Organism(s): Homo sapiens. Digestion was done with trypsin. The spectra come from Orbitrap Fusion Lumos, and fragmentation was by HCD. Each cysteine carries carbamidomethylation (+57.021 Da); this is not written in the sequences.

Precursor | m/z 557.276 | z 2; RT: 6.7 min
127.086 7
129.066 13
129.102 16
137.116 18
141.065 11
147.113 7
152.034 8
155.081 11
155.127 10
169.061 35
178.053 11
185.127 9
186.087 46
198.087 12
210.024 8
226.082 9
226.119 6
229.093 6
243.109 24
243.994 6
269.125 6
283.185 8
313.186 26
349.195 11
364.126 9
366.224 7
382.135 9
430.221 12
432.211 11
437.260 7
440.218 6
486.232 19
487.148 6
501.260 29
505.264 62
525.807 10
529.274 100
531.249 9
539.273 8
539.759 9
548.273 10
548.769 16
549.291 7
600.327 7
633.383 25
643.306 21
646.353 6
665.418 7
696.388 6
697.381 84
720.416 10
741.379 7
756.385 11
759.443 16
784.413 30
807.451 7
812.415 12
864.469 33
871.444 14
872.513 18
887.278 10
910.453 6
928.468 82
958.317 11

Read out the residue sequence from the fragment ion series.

The precursor sits at m/z 557.276 with charge 2+, so the neutral mass is 1112.537 Da.

We read the y series from the C-terminus, starting from water plus a proton (19.018):
y1 155.127: +136.109 = K(+8.01)
y2 283.185: +128.058 = Q
y3 430.221: +147.036 = M(+15.99)
y4 501.260: +71.039 = A
y5 600.327: +99.067 = V
y6 697.381: +97.054 = P
y7 784.413: +87.032 = S
y8 871.444: +87.031 = S
y9 928.468: +57.024 = G
From: last y ion; to: whole peptide (MH+); difference: 185.08 = a gap consistent with A + N, or G + Q

b series, reading in from the N-terminus, initial value a proton (1.007):
b2 186.087: +185.080 = a gap consistent with A + N, or G + Q
b3 243.109: +57.022 = G

Reading, N- to C-terminus: [185.080 Da]GSSPVAM[Oxidation]QK[Label:13C(6)15N(2)] (unresolved stretches are given as masses).

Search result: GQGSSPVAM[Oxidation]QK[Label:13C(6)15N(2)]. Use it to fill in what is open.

185.080 = GQ (calculated 185.080)
Total: 1112.538 Da calculated, 1112.537 Da from the precursor.

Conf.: firm, 99%
Assignments: 697.38 y(6) | 928.47 y(9) | 186.09 b(2) | 169.06 b(2)-NH3 | 864.47 y(9)-CH4SO | 784.41 y(7) | 501.26 y(4) | 633.38 y(6)-CH4SO | 243.11 b(3) | 137.12 y(1)-H2O | 548.77 precursor-NH3^2 | 871.44 y(8) | 430.22 y(3) | 349.20 y(6)^2 | 548.27 precursor-H2O^2 | 155.13 y(1) | 720.42 y(7)-CH4SO | 226.08 b(3)-NH3 | 283.19 y(2) | 366.22 y(3)-CH4SO | 600.33 y(5) | 437.26 y(4)-CH4SO | 807.45 y(8)-CH4SO | 910.45 y(9)-H2O